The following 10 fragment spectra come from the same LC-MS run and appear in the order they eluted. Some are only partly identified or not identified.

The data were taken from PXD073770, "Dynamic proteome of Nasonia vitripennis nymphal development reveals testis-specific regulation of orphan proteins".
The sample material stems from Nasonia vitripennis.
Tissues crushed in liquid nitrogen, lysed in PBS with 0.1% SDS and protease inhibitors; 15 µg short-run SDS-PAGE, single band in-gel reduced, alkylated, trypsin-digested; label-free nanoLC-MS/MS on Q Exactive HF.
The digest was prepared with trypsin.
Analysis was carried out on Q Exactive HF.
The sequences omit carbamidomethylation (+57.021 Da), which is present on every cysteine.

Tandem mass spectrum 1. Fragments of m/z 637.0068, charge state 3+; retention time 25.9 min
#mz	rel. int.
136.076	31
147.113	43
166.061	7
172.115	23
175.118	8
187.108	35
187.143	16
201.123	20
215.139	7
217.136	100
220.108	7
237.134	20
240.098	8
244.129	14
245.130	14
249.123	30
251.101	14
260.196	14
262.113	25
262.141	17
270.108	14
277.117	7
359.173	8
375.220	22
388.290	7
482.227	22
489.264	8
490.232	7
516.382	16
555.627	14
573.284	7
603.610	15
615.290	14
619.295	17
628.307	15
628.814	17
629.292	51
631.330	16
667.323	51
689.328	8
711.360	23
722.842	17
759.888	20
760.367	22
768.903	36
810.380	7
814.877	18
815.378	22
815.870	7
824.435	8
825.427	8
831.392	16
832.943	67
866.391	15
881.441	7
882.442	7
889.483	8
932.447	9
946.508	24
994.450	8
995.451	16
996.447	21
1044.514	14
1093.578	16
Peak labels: no ion series assigned
Top hit: no reliable match
Observed mass: 1907.999 Da

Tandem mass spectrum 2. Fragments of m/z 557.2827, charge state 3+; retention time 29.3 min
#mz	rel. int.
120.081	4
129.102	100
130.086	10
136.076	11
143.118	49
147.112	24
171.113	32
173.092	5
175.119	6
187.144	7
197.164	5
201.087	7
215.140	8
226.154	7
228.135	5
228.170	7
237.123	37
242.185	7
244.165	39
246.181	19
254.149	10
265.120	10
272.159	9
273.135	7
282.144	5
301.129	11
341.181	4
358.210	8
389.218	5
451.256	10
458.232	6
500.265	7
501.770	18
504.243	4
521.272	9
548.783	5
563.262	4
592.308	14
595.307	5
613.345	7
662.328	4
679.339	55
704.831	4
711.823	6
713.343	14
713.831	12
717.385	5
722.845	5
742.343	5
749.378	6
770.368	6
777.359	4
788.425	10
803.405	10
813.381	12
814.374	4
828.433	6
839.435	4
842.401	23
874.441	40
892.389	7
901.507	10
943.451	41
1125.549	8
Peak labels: 120.08 -> Imm-F | 129.10 -> y1-H2O | 130.09 -> y1-NH3 | 147.11 -> y1 | 228.17 -> y2-H2O | 242.19 -> b2 | 246.18 -> y2 | 273.14 -> y5-H2O²⁺ | 563.26 -> y5 | 662.33 -> y6 | 711.82 -> b13²⁺ | 770.37 -> y14²⁺ | 777.36 -> y7 | 874.44 -> b8-NH3 | 892.39 -> y8
Top hit: KIDSFGKDDVSDDVK isolated at M+2
Estimated probability: 0.90
PTMs: none; Formula: C71H114N18O28; Observed mass: 1668.826 Da (M+2 peak)

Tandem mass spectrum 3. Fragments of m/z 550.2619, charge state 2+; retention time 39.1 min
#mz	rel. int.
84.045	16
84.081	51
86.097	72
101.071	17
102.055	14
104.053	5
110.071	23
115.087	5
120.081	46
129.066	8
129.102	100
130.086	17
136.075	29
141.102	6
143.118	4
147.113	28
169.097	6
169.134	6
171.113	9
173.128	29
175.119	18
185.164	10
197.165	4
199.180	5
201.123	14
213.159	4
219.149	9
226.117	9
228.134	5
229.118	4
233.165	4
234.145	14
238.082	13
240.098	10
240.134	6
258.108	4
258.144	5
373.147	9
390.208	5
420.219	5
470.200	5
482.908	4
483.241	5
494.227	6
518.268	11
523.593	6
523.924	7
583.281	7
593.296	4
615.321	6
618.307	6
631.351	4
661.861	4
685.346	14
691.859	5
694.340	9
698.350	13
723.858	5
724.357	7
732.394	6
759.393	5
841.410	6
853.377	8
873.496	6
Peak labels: 84.05 -> Imm-E-H2O | 84.08 -> Imm-K-NH3 | 101.07 -> Imm-Q | 102.06 -> a1 | 104.05 -> Imm-M | 120.08 -> Imm-F | 129.10 -> y1-H2O | 130.09 -> y1-NH3 | 147.11 -> y1 | 234.15 -> y2 | 240.10 -> b2-H2O | 258.11 -> b2 | 494.23 -> y4 | 593.30 -> y5 | 694.34 -> y6 | 841.41 -> y7
Top hit: EQFTVMESK isolated at M+1
Estimated probability: 0.99
PTMs: none; Formula: C47H75N11O17S; Observed mass: 1098.509 Da (M+1 peak)

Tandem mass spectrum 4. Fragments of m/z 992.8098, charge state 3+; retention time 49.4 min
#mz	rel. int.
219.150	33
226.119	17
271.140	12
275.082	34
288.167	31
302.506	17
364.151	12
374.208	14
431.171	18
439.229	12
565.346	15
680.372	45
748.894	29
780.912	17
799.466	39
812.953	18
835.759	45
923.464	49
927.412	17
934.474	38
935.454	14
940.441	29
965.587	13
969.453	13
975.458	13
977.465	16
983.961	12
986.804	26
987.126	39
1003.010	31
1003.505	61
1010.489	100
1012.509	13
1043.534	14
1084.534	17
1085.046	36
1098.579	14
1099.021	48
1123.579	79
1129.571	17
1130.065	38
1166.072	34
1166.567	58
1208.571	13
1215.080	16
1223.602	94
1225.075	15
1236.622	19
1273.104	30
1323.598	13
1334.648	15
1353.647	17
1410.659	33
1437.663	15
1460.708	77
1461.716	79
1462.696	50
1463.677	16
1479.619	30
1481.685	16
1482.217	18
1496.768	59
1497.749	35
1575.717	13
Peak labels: 271.14 -> b3 | 374.21 -> internal PYL | 431.17 -> b4 | 565.35 -> y4 | 680.37 -> y5 | 748.89 -> y13²⁺ | 812.95 -> y14²⁺ | 923.46 -> y8 | 934.47 -> y17²⁺ | 940.44 -> y24³⁺ | 986.80 -> p-NH3³⁺ | 1003.01 -> y18²⁺ | 1003.51 -> y18²⁺ 13C | 1010.49 -> y9 | 1084.53 -> y19²⁺ | 1123.58 -> y10 | 1166.07 -> y20²⁺ | 1166.57 -> y20²⁺ 13C | 1215.08 -> y21-NH3²⁺ | 1223.60 -> y21²⁺ | 1273.10 -> y22²⁺ | 1479.62 -> b13 | 1496.77 -> y13
Top hit: GVNCVDYYHGGEKPYLISGADDRYVK isolated at M+1
Estimated probability: 0.98
PTMs: only the fixed ones; Formula: C132H195N35O42S; Observed mass: 2975.408 Da (M+1 peak)

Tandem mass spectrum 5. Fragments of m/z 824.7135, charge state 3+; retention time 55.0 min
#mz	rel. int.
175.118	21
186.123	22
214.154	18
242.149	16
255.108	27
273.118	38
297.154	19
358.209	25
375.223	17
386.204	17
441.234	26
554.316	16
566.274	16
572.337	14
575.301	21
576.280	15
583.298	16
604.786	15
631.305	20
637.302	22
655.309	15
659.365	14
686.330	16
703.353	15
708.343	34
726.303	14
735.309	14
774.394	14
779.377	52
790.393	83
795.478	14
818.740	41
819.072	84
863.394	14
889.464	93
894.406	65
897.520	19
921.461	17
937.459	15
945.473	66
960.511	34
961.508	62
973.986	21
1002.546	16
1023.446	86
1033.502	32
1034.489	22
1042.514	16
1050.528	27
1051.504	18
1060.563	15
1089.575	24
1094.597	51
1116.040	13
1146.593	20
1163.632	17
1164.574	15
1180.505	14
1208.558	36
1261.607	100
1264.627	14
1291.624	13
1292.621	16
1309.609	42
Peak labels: 375.22 -> y3 | 575.30 -> y5 | 686.33 -> y6-NH3 | 703.35 -> y6 | 726.30 -> b14-H2O²⁺ | 735.31 -> b14²⁺ | 790.39 -> y7 | 863.39 -> b8 | 889.46 -> y8 | 1002.55 -> y9 | 1089.58 -> y10 | 1180.51 -> b11 | 1291.62 -> y12 | 1292.62 -> y12 13C
Top hit: SGDFKVNDSTESDSIVSQAELDK isolated at M+1
Estimated probability: 0.85
PTMs: none; Formula: C102H163N27O44; Observed mass: 2471.119 Da (M+1 peak)

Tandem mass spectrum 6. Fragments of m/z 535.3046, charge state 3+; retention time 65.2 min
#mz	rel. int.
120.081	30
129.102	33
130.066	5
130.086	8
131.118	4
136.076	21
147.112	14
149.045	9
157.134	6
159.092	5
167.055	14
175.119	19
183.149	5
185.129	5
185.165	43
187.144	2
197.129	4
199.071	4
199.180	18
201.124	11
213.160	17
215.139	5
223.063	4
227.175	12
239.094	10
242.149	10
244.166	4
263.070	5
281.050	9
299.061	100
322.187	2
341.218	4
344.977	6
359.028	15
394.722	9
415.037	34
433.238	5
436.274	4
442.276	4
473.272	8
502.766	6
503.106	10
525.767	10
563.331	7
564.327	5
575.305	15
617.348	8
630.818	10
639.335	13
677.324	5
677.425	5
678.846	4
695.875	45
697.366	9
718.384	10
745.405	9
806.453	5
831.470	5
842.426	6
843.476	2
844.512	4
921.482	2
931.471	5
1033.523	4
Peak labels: 120.08 -> Imm-F | 175.12 -> y1 | 185.17 -> a2 | 213.16 -> b2 | 341.22 -> internal VLQ | 394.72 -> y6²⁺ | 525.77 -> y8²⁺ | 575.31 -> y9²⁺ | 630.82 -> y10-NH3²⁺ | 639.34 -> y10²⁺ | 695.88 -> y11²⁺ | 745.41 -> y12²⁺
Top hit: LVLQVFDENRLTR isolated at M+1
Estimated probability: 0.99
PTMs: none; Formula: C71H119N21O21; Observed mass: 1602.892 Da (M+1 peak)

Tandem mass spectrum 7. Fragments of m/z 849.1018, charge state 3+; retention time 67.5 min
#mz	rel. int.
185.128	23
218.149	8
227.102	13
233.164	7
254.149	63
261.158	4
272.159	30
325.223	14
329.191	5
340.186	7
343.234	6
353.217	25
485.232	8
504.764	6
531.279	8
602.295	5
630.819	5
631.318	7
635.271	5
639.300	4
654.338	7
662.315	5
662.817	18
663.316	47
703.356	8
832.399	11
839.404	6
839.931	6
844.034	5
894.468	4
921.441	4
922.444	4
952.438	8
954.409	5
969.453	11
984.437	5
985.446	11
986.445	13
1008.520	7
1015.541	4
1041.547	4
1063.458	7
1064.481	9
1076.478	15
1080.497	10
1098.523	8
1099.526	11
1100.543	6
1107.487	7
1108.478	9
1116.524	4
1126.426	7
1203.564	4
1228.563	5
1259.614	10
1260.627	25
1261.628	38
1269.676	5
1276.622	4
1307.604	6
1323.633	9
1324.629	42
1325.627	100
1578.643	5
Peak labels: 233.16 -> a2 | 261.16 -> b2 | 639.30 -> y5 | 952.44 -> y8 | 1041.55 -> b9 | 1063.46 -> y9-NH3 | 1080.50 -> y9 | 1276.62 -> y11
Top hit: LFPIAYHQAINPVQGQQDFTEK isolated at M+1
Estimated probability: 0.60
Alternative assignments: LFPIAYHQAIN[Deamidated]PVQGQQDFTEK (0.15)
The 1 Da shift has two readings: isotope or deamidation.
Observed mass: 2544.284 Da (M+1 peak)

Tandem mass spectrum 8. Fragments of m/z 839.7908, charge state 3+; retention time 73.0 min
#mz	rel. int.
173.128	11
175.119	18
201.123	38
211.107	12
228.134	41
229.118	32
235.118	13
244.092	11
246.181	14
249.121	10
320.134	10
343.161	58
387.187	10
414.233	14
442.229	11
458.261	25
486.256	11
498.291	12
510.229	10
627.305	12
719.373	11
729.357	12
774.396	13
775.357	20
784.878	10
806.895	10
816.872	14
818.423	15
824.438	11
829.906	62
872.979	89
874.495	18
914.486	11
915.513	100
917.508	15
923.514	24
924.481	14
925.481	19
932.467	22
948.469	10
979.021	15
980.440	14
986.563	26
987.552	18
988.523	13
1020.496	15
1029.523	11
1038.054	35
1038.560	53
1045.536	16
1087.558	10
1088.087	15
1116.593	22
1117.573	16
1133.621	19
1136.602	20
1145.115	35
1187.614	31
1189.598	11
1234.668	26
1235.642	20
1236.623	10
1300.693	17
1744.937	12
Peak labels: 173.13 -> internal VT-CO | 175.12 -> y1 | 201.12 -> internal VT | 211.11 -> b2-NH3 | 228.13 -> b2 | 244.09 -> internal QD | 343.16 -> b3 | 414.23 -> a4 | 442.23 -> b4 | 719.37 -> y13²⁺ | 818.42 -> y7 | 824.44 -> y15²⁺ | 872.98 -> y16²⁺ | 914.49 -> y17-H2O²⁺ | 923.51 -> y17²⁺ | 932.47 -> y8 | 948.47 -> b9-H2O | 979.02 -> y18-NH3²⁺ | 987.55 -> y18²⁺ | 1038.05 -> y19²⁺ | 1038.56 -> y19²⁺ 13C | 1045.54 -> y9 | 1116.59 -> y10 | 1136.60 -> y21-NH3²⁺ | 1145.12 -> y21²⁺ | 1187.61 -> y11 | 1300.69 -> y12 | 1744.94 -> y16
Top hit: VQDVTQTPPLHLAAINGNEMLVR isolated at M+1
Estimated probability: 0.90
PTMs: none; Formula: C109H182N32O34S; Observed mass: 2516.351 Da (M+1 peak)

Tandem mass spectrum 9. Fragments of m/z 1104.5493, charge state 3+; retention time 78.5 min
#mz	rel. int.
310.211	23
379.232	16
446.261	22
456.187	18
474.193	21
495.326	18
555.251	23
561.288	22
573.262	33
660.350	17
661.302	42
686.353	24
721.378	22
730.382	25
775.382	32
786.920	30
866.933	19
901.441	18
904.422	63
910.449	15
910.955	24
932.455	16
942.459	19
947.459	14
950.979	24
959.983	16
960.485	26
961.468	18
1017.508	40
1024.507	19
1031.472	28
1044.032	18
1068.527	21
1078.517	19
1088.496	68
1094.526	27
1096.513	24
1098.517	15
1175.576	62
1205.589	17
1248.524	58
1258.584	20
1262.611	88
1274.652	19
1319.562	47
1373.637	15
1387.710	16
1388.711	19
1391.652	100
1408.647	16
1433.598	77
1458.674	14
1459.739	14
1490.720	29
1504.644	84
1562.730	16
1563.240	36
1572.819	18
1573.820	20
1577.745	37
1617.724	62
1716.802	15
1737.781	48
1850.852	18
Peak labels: 310.21 -> internal PIV | 379.23 -> b4-NH3 | 446.26 -> y4 | 495.33 -> b5 | 561.29 -> y5 | 660.35 -> y6 | 721.38 -> b14-H2O²⁺ | 730.38 -> b14²⁺ | 775.38 -> y7 | 786.92 -> b15²⁺ | 866.93 -> b16²⁺ | 901.44 -> b17-H2O²⁺ | 904.42 -> y8 | 910.45 -> b17²⁺ | 910.96 -> b17²⁺ 13C | 950.98 -> b18-H2O²⁺ | 959.98 -> b18²⁺ | 960.49 -> b18²⁺ 13C | 1017.51 -> y9 | 1024.51 -> b19²⁺ | 1094.53 -> b21-H2O²⁺ | 1175.58 -> y11 | 1262.61 -> y12 | 1373.64 -> y13-H2O | 1391.65 -> y13 | 1459.74 -> b14 | 1490.72 -> y14 | 1562.73 -> y29²⁺ | 1563.24 -> y29²⁺ 13C | 1572.82 -> b15 | 1573.82 -> b15 13C | 1577.75 -> y15 | 1737.78 -> y16 | 1850.85 -> y17
Top hit: GKPIVSVNPHDESVICSVESASIEDVDEAVK isolated at M+2
Estimated probability: 0.99
PTMs: only the fixed ones; Formula: C140H229N37O53S; Observed mass: 3310.626 Da (M+2 peak)

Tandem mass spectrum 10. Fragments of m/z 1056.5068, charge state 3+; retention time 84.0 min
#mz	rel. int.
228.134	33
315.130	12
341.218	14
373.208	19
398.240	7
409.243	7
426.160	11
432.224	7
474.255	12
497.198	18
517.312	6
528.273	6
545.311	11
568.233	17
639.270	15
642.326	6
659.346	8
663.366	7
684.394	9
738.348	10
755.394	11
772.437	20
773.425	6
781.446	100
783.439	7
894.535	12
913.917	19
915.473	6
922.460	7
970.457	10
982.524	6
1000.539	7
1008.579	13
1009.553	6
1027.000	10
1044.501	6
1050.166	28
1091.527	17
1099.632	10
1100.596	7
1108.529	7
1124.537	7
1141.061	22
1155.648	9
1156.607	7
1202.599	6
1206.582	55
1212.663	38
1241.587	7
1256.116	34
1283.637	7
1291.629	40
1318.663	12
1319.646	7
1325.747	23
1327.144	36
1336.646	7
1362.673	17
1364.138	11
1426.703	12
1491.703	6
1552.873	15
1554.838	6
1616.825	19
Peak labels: 315.13 -> b3 | 426.16 -> b4-NH3 | 497.20 -> b5-NH3 | 568.23 -> b6-NH3 | 639.27 -> b7-NH3 | 738.35 -> b8-NH3 | 913.92 -> y17²⁺ | 970.46 -> y18²⁺ | 1027.00 -> y19²⁺ | 1050.17 -> p-H2O³⁺ | 1091.53 -> y20²⁺ | 1141.06 -> y21²⁺ | 1206.58 -> y22²⁺ | 1256.12 -> y23²⁺ | 1291.63 -> y24²⁺ | 1327.14 -> y25²⁺ | 1362.67 -> y26²⁺ | 1426.70 -> y27²⁺
Top hit: QGEQAAAVMVELLGTYTSENASAAREDAQR isolated at M+1
Estimated probability: 0.80
Alternative assignments: Q[Deamidated]GEQAAAVMVELLGTYTSENASAAREDAQR (0.05)
The 1 Da shift has two readings: isotope or deamidation.
Observed mass: 3166.499 Da (M+1 peak)